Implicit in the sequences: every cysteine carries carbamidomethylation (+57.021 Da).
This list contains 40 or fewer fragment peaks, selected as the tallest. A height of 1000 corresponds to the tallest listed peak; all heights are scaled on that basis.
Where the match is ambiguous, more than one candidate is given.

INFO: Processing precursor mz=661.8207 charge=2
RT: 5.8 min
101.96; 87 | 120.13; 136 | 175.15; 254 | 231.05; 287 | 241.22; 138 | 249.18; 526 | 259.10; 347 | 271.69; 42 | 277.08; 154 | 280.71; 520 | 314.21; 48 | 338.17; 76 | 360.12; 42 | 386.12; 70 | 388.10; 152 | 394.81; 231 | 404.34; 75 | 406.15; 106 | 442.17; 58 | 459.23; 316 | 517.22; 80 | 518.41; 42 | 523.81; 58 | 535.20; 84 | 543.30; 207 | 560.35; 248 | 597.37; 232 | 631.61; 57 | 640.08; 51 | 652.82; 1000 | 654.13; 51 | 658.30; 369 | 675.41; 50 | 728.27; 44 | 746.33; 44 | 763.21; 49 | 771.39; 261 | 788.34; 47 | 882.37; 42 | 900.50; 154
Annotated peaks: y1+ at 175.15, y3+ at 459.23, y4+ at 560.35, y5+ at 675.41, y5++ at 338.17, y6+ at 788.34, y6++ at 394.81, y8++ at 523.81, y9++ at 597.37, b2+ at 277.08, b3+ at 406.15, b4+ at 535.20, b6+ at 763.21, y2-NH3+ at 314.21, y3-NH3+ at 442.17, y4-NH3+ at 543.30, y5-NH3+ at 658.30, y6-NH3+ at 771.39, y7-NH3+ at 900.50, b2-H2O+ at 259.10, b3-H2O+ at 388.10, b4-H2O+ at 517.22, b6-NH3+ at 746.33, a1+ at 101.96, a2+ at 249.18, p-H2O++ at 652.82, Imm-F at 120.13
Candidate: EFEELDTQRR - secure
Precursor mass error: +0.5 ppm
Share of listed intensity explained: 79%
Precursor neutral mass: 1321.627 Da
Order taken from the database: Q8-R9

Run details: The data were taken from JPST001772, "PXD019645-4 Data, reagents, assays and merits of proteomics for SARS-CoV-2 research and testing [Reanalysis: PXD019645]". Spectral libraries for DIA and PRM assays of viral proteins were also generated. Cell lysates digested, fractionated, analysed by LC-MS/MS on an Orbitrap Fusion Lumos. Digestion: trypsin. These spectra were measured on Orbitrap Fusion Lumos. The fragment scans are low resolution (about ±0.5 m/z).